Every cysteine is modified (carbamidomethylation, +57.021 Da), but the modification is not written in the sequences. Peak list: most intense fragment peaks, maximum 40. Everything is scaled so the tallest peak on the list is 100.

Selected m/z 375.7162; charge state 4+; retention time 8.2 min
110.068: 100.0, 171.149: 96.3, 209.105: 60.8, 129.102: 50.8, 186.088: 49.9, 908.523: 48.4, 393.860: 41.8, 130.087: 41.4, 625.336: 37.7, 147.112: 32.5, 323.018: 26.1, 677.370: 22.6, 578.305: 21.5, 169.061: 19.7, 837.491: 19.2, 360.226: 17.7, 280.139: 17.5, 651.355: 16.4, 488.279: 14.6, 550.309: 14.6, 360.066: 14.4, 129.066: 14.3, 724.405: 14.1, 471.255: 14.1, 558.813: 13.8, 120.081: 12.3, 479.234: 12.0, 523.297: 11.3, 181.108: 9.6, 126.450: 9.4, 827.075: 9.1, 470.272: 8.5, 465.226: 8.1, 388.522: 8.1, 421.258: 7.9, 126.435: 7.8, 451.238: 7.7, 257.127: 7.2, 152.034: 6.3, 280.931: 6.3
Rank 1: VVGQAHAIVHQGGVK (firm, 99%)
Modifications: none; Molecular formula: C66H110N22O18; Calculated mass: 1498.8368 Da; Precursor mass error: -0.8 ppm; Matched intensity: 74%; Protein: Thiamine-binding protein domain-containing protein (SMACR_12112, A0A8S8ZRD3); Organism: Sordaria macrospora; Precursor neutral mass: 1498.836 Da; Order not fixed by the main ion series: G3-Q4, G12-V14
Interpreted peaks: 147.112 is y1 | 360.226 is y4 | 488.279 is y5 | 625.336 is y6 | 724.405 is y7 | 837.491 is y8 | 908.523 is y9 | 523.297 is y10++ | 558.813 is y11++ | 651.355 is y13++ | 677.370 is b14++ | 129.102 is y1-H2O | 130.087 is y1-NH3 | 471.255 is y5-NH3 | 550.309 is y11-NH3++ | 171.149 is a2 | 181.108 is internal AH-CO | 186.088 is internal GQ | 209.105 is internal AH | 280.139 is internal AHA | 110.068 is imm H

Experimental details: Organism: Sordaria macrospora. Recorded for this sample: strain: R19027 (wild type); genotype: wild type; genome: PRJNA391581; material: mycelium; time: 7 days; medium: BMM liquid medium; method: trypsin digestion, pH 8. Digested with trypsin.